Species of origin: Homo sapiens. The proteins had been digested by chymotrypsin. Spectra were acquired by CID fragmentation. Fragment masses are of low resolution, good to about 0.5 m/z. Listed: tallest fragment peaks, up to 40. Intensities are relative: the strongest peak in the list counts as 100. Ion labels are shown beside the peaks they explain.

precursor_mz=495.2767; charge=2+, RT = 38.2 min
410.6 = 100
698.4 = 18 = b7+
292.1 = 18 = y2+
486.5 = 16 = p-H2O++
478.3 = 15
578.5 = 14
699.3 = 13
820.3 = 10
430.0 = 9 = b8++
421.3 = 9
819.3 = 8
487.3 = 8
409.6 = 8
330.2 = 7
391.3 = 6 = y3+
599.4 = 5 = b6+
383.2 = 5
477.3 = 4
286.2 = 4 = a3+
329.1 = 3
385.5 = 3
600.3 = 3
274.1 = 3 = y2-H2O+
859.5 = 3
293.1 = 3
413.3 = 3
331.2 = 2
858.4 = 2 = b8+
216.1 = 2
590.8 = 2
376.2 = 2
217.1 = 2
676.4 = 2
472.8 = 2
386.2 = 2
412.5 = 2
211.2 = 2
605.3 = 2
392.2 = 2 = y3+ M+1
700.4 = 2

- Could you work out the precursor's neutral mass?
  The expression (m/z − 1.00728) × 2 evaluates to 988.539 Da.

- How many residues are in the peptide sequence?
  Residues: 9.

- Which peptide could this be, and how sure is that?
  - ANKATLVC[+57.0215]L (prob. 0.99)